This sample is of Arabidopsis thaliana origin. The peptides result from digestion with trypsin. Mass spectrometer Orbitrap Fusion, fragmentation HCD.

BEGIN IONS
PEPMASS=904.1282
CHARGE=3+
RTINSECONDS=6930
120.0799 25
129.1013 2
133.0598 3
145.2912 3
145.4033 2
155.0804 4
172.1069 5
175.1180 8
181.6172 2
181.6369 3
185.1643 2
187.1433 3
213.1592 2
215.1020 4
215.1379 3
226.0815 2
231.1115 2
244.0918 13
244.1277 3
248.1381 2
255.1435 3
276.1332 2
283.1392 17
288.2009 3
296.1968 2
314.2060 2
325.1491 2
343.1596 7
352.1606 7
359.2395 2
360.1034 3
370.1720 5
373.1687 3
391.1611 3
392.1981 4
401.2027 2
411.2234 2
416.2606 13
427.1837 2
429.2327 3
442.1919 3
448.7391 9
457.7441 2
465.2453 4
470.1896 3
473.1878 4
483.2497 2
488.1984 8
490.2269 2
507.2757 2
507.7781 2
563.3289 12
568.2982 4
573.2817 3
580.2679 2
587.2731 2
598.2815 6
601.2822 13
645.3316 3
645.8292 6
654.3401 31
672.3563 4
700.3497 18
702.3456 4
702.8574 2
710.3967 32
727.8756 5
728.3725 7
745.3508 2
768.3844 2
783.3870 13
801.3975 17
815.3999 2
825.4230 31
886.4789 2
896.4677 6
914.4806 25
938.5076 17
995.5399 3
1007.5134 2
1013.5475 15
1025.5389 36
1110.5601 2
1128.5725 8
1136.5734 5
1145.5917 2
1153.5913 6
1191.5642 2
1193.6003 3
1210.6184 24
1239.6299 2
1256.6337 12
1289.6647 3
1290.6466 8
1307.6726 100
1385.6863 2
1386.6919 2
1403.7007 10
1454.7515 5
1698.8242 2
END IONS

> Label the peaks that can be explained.
175.1180 → y1
288.2009 → y2
359.2395 → y3
416.2606 → y4
563.3289 → y5
710.3967 → y6
825.4230 → y7
938.5076 → y8
1025.5389 → y9
1153.5913 → y10
1210.6184 → y11
1307.6726 → y12
654.3401 → y12++
1454.7515 → y13
727.8756 → y13++
244.1277 → b2
373.1687 → b3
488.1984 → b4
601.2822 → b5
700.3497 → b6
801.3975 → b7
401.2027 → b7++
914.4806 → b8
457.7441 → b8++
1013.5475 → b9
507.2757 → b9++
1128.5725 → b10
1256.6337 → b11
1403.7007 → b12
1136.5734 → y10-NH3
568.2982 → y10-H2O++
1193.6003 → y11-NH3
1289.6647 → y12-H2O
1290.6466 → y12-NH3
645.3316 → y12-H2O++
645.8292 → y12-NH3++
470.1896 → b4-H2O
783.3870 → b7-H2O
392.1981 → b7-H2O++
896.4677 → b8-H2O
448.7391 → b8-H2O++
995.5399 → b9-H2O
1110.5601 → b10-H2O
1385.6863 → b12-H2O
672.3563 → a6
155.0804 → internal-PG
185.1643 → internal-IV-CO
187.1433 → internal-TL-CO
213.1592 → internal-IV
215.1020 → internal-VD
215.1379 → internal-TL
244.0918 → internal-DQ
248.1381 → internal-QF-CO
276.1332 → internal-QF
283.1392 → internal-PGQ
296.1968 → internal-IVT-H2O
314.2060 → internal-IVT
343.1596 → internal-VDQ
360.1034 → internal-DED
370.1720 → internal-PGQS
391.1611 → internal-DQF
429.2327 → internal-DIVT
473.1878 → internal-DEDI
490.2269 → internal-VDQF
598.2815 → internal-PGQSID
120.0799 → Imm-F
507.7781 → b9++ 13C
728.3725 → y13++ 13C
1386.6919 → b12-H2O 13C

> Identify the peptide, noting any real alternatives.
KDEDIVTLVDQFPGQSIDFFGALR
How sure: near certain, 99%
Alternative assignments: none in contention